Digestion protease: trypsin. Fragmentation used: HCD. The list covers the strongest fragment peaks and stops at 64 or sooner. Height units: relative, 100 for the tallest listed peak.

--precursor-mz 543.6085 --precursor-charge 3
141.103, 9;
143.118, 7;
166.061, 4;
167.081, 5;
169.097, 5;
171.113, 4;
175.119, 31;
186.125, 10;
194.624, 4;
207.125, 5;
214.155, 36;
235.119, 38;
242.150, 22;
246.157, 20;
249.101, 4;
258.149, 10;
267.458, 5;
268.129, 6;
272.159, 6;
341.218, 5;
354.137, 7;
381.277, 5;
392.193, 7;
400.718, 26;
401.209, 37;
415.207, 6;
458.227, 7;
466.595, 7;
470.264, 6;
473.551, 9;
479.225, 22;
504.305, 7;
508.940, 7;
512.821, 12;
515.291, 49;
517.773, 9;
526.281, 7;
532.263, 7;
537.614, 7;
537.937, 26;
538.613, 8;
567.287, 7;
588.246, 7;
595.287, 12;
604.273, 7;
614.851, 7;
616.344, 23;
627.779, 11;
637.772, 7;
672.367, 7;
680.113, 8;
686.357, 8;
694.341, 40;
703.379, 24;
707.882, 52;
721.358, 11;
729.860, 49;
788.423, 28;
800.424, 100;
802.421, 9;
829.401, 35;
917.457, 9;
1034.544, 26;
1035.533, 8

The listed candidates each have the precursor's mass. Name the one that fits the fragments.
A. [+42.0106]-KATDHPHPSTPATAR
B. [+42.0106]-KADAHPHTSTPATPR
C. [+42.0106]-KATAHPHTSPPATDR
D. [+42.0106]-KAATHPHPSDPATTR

Option: A; peptide: [+42.0106]-KATDHPHPSTPATAR.

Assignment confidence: high, 99%
Peaks accounted for: 175.119: y1 +R, 246.157: y2 +A, 515.291: y5 +PAT, 258.149: y5 2+, 616.344: y6 +T, 703.379: y7 +S, 800.424: y8 +P, 400.718: y8 2+, 1034.544: y10 +PH, 517.773: y10 2+, 694.341: y13 2+ +TDH, 729.860: y14 2+ +A, 171.113: b1 +[+42.0106]-K, 242.150: b2 +A, 458.227: b4 +TD, 595.287: b5 +H, 829.401: b7 +PH, 415.207: b7 2+, 401.209: y4-NH3, 686.357: y7-NH3, 721.358: y14-NH3 2+, 143.118: a1, 214.155: a2, 567.287: a5, 537.614: p-H2O 3+, 537.937: p-NH3 3+, 141.103: internal PA-CO, 169.097: internal PA, 207.125: internal HP-CO, 235.119: internal HP